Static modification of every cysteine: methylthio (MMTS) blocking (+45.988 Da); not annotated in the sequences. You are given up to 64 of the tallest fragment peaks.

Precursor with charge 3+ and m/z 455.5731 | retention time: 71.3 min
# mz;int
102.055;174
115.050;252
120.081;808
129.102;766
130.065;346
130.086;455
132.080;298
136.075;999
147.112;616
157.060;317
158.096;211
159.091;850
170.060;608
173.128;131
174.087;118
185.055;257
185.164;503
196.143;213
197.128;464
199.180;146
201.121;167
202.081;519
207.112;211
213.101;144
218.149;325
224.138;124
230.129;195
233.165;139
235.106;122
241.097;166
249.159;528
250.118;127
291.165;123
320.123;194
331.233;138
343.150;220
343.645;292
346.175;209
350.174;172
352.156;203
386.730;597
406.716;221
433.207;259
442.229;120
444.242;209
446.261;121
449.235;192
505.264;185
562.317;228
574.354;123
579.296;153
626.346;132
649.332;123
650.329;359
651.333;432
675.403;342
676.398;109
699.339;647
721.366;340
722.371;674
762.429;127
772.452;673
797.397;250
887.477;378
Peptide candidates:
1. SNYIDPTKDLAK - near certain, 99%
Elemental formula: C60H97N15O21
Calculated monoisotopic mass: 1363.6983 Da
Error: -0.6 ppm
Protein match: Protein PET10 (PET10, P36139)
Protein positions: 188-199
Protein's organism: Saccharomyces cerevisiae
Residues the ladder does not order: S1-N2, Y3-I4
Labelled peaks: 147.112: y1, 218.149: y2, 331.233: y3, 446.261: y4, 574.354: y5, 675.403: y6, 772.452: y7, 386.730: y7 2+, 887.477: y8, 444.242: y8 2+, 202.081: b2, 129.102: y1-H2O, 130.086: y1-NH3, 201.121: y2-NH3, 185.055: b2-NH3, 174.087: a2, 442.229: int(DPTK), 626.346: int(PTKDLA), 136.075: immonium Y

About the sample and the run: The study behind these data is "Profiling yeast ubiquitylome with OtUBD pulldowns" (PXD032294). Origin (species): Saccharomyces cerevisiae. Sample details: material: whole cell lysate, affinity pulldown eluate; medium: YPD; time: mid-exponential phase. Cleaved with trypsin. Acquisition instrument: Q Exactive.